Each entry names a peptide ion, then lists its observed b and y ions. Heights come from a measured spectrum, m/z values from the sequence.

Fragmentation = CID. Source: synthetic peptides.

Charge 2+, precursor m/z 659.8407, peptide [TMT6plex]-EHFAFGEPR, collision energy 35
mz[272.172]=78 y2
mz[357.692]=2 b4++
mz[359.213]=16 b1
mz[431.226]=2 b5++
mz[458.236]=4 y4
mz[459.737]=2 b6++
mz[480.738]=3 y8++
mz[496.272]=12 b2
mz[524.258]=3 b7++
mz[572.785]=2 b8++
mz[605.304]=6 y5
mz[643.340]=12 b3
mz[676.341]=9 y6
mz[714.377]=13 b4
mz[823.410]=12 y7
mz[861.446]=11 b5
mz[918.467]=9 b6
mz[960.469]=21 y8
mz[1047.510]=100 b7
mz[1144.562]=5 b8

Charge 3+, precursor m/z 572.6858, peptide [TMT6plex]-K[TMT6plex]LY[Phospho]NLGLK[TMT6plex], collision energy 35
mz[294.218]=5 b1++
mz[350.760]=3 b2++
mz[376.276]=6 y1
mz[472.275]=5 b3++
mz[489.360]=6 y2
mz[529.296]=12 b4++
mz[546.381]=100 y3
mz[585.838]=5 b5++
mz[587.428]=1 b1
mz[614.349]=7 b6++
mz[659.465]=3 y4
mz[670.891]=5 b7++
mz[773.508]=3 y5
mz[1129.622]=1 y7

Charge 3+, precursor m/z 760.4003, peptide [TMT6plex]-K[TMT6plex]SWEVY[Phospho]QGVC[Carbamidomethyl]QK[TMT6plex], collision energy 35
mz[294.218]=3 b1++
mz[332.686]=5 y3++
mz[337.734]=8 b2++
mz[376.276]=28 y1
mz[430.773]=20 b3++
mz[474.760]=3 y6++
mz[495.295]=82 b4++
mz[504.334]=25 y2
mz[544.829]=40 b5++
mz[587.428]=8 b1
mz[596.275]=2 y7++
mz[645.809]=6 y8++
mz[664.365]=100 y3
mz[666.344]=66 b6++
mz[674.460]=13 b2
mz[710.331]=14 y9++
mz[730.373]=77 b7++
mz[763.433]=3 y4
mz[803.370]=5 y10++
mz[808.418]=73 b9++
mz[820.455]=80 y5
mz[860.539]=7 b3
mz[888.433]=21 b10++
mz[948.513]=20 y6
mz[952.463]=25 b11++
mz[989.582]=14 b4
mz[1088.651]=13 b5
mz[1191.543]=17 y7
mz[1290.611]=16 y8
mz[1331.680]=6 b6
mz[1419.654]=1 y9
mz[1459.739]=2 b7
mz[1605.733]=2 y10
mz[1692.765]=1 y11

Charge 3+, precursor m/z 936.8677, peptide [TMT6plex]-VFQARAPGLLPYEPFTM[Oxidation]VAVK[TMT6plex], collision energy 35
mz[376.276]=24 y1
mz[475.344]=14 y2
mz[528.811]=10 b8++
mz[546.381]=19 y3
mz[569.331]=14 y8++
mz[585.353]=10 b9++
mz[641.895]=24 b10++
mz[645.450]=14 y4
mz[690.422]=5 b11++
mz[792.485]=5 y5
mz[836.475]=62 b13++
mz[885.001]=14 b14++
mz[893.533]=19 y6
mz[902.541]=33 b6
mz[905.505]=100 y14++
mz[958.535]=10 b15++
mz[989.550]=5 y16++
mz[1082.577]=5 b17++
mz[1137.654]=19 y8
mz[1169.699]=10 b9
mz[1217.164]=5 b20++
mz[1240.682]=10 y20++
mz[1282.783]=19 b10
mz[1526.813]=5 y11
mz[1671.942]=10 b13

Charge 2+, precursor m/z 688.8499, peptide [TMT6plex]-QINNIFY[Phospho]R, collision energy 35
mz[358.229]=100 b1
mz[418.149]=18 y2
mz[453.697]=1 y6++
mz[471.313]=48 b2
mz[565.217]=47 y3
mz[585.356]=42 b3
mz[678.301]=25 y4
mz[699.399]=85 b4
mz[792.344]=33 y5
mz[812.483]=90 b5
mz[906.387]=71 y6
mz[959.551]=69 b6
mz[1019.471]=91 y7
mz[1202.581]=49 b7

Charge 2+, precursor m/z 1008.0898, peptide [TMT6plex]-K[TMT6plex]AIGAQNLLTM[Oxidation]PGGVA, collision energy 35
mz[400.219]=25 y5
mz[547.254]=5 y6
mz[587.428]=7 b1
mz[627.900]=27 b8++
mz[648.302]=3 y7
mz[658.465]=4 b2
mz[684.442]=37 b9++
mz[734.966]=38 b10++
mz[761.386]=3 y8
mz[771.549]=11 b3
mz[808.484]=58 b11++
mz[828.571]=4 b4
mz[857.010]=3 b12++
mz[874.470]=3 y9
mz[885.521]=9 b13++
mz[899.608]=10 b5
mz[914.032]=20 b14++
mz[963.566]=100 b15++
mz[988.513]=1 y10
mz[1027.666]=7 b6
mz[1141.709]=9 b7
mz[1244.630]=1 y13
mz[1254.793]=19 b8
mz[1367.877]=36 b9
mz[1428.752]=1 y15
mz[1468.925]=23 b10
mz[1615.961]=36 b11

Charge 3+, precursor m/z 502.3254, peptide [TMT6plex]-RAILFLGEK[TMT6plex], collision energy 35
mz[193.639]=2 b1++
mz[229.158]=3 b2++
mz[285.700]=3 b3++
mz[338.216]=3 y4++
mz[342.242]=11 b4++
mz[376.276]=30 y1
mz[415.776]=59 b5++
mz[472.318]=84 b6++
mz[505.318]=3 y2
mz[562.340]=100 y3
mz[565.350]=15 b8++
mz[570.393]=2 b3
mz[675.424]=59 y4
mz[683.477]=8 b4
mz[822.492]=5 y5
mz[830.545]=18 b5
mz[935.576]=1 y6
mz[943.629]=2 b6

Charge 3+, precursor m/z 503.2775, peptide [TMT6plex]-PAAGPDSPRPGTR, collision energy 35
mz[175.119]=6 y1
mz[293.675]=1 y5++
mz[333.188]=3 y3
mz[342.201]=4 y6++
mz[385.717]=100 y7++
mz[398.260]=5 b2
mz[430.241]=16 y4
mz[443.230]=2 y8++
mz[469.297]=12 b3
mz[491.757]=11 y9++
mz[520.268]=4 y10++
mz[526.319]=13 b4
mz[539.796]=4 b9++
mz[555.786]=3 y11++
mz[586.342]=2 y5
mz[588.322]=4 b10++
mz[591.305]=4 y12++
mz[623.371]=3 b5
mz[667.357]=15 b12++
mz[683.395]=1 y6
mz[738.398]=52 b6
mz[770.427]=3 y7
mz[825.430]=4 b7

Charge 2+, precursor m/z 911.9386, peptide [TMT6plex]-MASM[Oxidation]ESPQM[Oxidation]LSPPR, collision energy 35
mz[369.224]=50 y3
mz[795.358]=50 b5
mz[882.390]=100 b6
mz[1028.519]=50 y9

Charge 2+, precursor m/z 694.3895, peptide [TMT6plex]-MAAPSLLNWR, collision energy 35
mz[361.211]=38 b1
mz[432.248]=48 b2
mz[443.251]=6 y7++
mz[475.241]=12 y3
mz[503.285]=60 b3
mz[588.325]=5 y4
mz[600.338]=1 b4
mz[687.370]=3 b5
mz[701.409]=2 y5
mz[788.441]=4 y6
mz[800.454]=27 b6
mz[885.494]=100 y7
mz[913.538]=24 b7
mz[956.531]=41 y8
mz[1027.581]=90 b8
mz[1213.660]=11 b9

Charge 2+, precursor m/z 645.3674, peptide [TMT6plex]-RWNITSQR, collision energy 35
mz[303.178]=7 y2
mz[386.271]=44 b1
mz[390.210]=11 y3
mz[450.766]=7 b5++
mz[491.257]=15 y4
mz[494.282]=11 b6++
mz[558.312]=89 b7++
mz[572.351]=7 b2
mz[604.341]=19 y5
mz[686.394]=11 b3
mz[718.384]=19 y6
mz[799.478]=11 b4
mz[900.525]=11 b5
mz[904.464]=100 y7
mz[987.557]=11 b6
mz[1115.616]=67 b7

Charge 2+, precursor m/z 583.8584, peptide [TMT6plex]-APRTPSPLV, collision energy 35
mz[231.170]=4 y2
mz[301.207]=32 b1
mz[328.223]=27 y3
mz[376.734]=3 b5++
mz[398.260]=14 b2
mz[415.255]=4 y4
mz[420.250]=25 b6++
mz[433.758]=1 y8++
mz[468.777]=15 b7++
mz[512.308]=25 y5
mz[525.319]=100 b8++
mz[554.361]=8 b3
mz[613.356]=4 y6
mz[655.409]=6 b4
mz[769.457]=2 y7
mz[839.494]=13 b6
mz[866.509]=83 y8
mz[1049.630]=3 b8

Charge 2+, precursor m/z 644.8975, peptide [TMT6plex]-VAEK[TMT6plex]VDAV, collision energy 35
mz[329.239]=3 b1
mz[400.276]=2 b2
mz[443.792]=5 b4++
mz[493.326]=5 b5++
mz[529.318]=3 b3
mz[550.839]=100 b6++
mz[586.358]=8 b7++
mz[760.477]=2 y5
mz[889.519]=1 y6
mz[960.556]=5 y7

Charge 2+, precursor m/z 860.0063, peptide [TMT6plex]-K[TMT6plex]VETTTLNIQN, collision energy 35
mz[261.119]=1 y2
mz[488.246]=1 y4
mz[509.321]=3 b5++
mz[559.845]=12 b6++
mz[587.428]=4 b1
mz[616.387]=21 b7++
mz[673.408]=73 b8++
mz[686.497]=3 b2
mz[729.950]=55 b9++
mz[793.980]=100 b10++
mz[803.426]=1 y7
mz[815.539]=8 b3
mz[916.587]=3 b4
mz[1017.634]=5 b5
mz[1118.682]=6 b6
mz[1231.766]=12 b7
mz[1345.809]=9 b8
mz[1458.893]=12 b9